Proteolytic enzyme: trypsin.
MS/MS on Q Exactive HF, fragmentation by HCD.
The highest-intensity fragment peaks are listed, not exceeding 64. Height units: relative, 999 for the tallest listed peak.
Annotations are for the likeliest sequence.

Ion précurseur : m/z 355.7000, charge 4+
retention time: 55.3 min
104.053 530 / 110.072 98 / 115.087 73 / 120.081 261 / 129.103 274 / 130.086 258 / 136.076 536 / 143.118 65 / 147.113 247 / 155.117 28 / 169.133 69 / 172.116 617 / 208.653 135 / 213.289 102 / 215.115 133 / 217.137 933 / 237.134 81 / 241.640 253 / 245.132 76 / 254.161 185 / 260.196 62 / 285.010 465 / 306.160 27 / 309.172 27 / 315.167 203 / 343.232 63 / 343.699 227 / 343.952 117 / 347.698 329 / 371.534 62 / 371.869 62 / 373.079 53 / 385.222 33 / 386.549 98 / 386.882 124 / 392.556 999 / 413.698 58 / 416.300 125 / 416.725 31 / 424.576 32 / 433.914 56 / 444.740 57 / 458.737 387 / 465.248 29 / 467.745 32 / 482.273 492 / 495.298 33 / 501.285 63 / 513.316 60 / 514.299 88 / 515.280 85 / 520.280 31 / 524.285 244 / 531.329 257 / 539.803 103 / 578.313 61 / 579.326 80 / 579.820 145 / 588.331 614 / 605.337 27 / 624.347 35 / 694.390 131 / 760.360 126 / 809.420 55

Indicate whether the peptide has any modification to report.
The answer is no.

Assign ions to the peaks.
147.113 y(1)
260.196 y(2)
416.300 y(3)
208.653 y(3)++
531.329 y(4)
694.390 y(5)
347.698 y(5)++
809.420 y(6)
539.803 y(8)++
588.331 y(9)++
392.556 y(9)+++
245.132 b(2)
129.103 y(1)-H2O
130.086 y(1)-NH3
513.316 y(4)-H2O
514.299 y(4)-NH3
579.326 y(9)-H2O++
579.820 y(9)-NH3++
217.137 a(2)
254.161 int. PR
385.222 int. RID
482.273 int. PRID
760.360 int. PRIDYD
104.053 imm M
136.076 imm Y

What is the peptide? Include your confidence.
MIPRIDYDRIK, 99%